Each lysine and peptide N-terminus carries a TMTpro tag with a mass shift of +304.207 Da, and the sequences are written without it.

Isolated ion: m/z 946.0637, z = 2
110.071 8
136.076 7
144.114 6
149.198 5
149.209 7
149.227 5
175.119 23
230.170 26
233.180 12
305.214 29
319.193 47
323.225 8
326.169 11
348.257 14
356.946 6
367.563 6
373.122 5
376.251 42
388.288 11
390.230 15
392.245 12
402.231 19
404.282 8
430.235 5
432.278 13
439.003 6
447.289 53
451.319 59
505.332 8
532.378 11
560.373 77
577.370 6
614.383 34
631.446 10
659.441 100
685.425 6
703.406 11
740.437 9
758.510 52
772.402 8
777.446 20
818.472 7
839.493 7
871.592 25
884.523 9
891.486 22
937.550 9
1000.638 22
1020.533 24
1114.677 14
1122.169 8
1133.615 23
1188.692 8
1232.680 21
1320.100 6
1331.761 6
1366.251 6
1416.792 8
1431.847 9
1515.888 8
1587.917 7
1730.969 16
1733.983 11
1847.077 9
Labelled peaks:
- b_4, 659.441
- b_3, 560.373
- y_1, 451.319
- b_2, 447.289
- b_5, 758.510
- b_1, 376.251
- y_2, 614.383
- whole tag, 305.214
- b_6, 871.592
- y_5, 1020.533
- y_6, 1133.615
- b_7, 1000.638
- y_4, 891.486
- y_7, 1232.680
- y_3, 777.446
- b_8, 1114.677
- a_1, 348.257
- a_3, 532.378
- a_4, 631.446
- p-NH3 2+, 937.550
- immonium Y, 136.076
- y_8, 1331.761
Rank 1: AALVVLENYYK (very strong)
Modifications: only the fixed ones
Intensity explained: 61%
Bond coverage: 10 of 10
Protein: Vang-like protein 1 (Vangl1, Q80Z96)
Position in protein: 277-287
Species: Mus musculus
Observed mass: 1890.113 Da
Residues the ladder does not order: none

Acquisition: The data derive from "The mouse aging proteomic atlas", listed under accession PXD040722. The sample was prepared from Mus musculus. The digest was prepared with trypsin. These spectra were measured on Orbitrap Fusion Lumos.